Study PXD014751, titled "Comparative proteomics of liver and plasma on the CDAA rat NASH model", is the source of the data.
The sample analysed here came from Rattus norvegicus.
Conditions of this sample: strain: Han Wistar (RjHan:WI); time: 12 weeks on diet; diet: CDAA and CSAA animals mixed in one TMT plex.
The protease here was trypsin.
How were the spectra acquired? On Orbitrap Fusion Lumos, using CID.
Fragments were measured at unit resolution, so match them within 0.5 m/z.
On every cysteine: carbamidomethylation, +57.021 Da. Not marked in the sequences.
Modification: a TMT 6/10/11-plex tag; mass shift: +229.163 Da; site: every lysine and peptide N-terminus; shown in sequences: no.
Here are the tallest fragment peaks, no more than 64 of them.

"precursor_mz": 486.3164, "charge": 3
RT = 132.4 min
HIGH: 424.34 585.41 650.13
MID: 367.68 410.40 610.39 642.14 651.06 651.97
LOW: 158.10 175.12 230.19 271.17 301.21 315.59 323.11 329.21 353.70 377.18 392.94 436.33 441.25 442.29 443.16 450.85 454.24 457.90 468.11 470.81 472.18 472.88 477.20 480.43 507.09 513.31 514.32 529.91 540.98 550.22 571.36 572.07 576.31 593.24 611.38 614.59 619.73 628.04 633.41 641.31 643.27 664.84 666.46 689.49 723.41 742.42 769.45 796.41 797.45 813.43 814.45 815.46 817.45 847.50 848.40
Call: FKLPPQLR
Estimated probability: 0.99
Chemical formula: C64[13C]8H119N15[15N]2O14
Precursor mass error: -4.0 ppm
Explained intensity: 42%
Bonds covered: 6 of 7
Protein match: 2-Hydroxyacid oxidase 1 (Hao1, B0BNF9)
Location: 175-182
Organism: Rattus norvegicus
Order not shown by the fragments: P5-Q6
Matched peaks: 158.10 [y1-NH3], 175.12 [y1], 367.68 [b2 2+], 377.18 [b1], 424.34 [b3 2+], 472.88 [b4 2+], 480.43 [precursor-H2O 3+], 513.31 [y4], 540.98 [y7 2+], 585.41 [b6 2+], 610.39 [y5], 611.38 [y5 isotope], 642.14 [b7 2+], 723.41 [y6], 847.50 [b3], 848.40 [b3 isotope]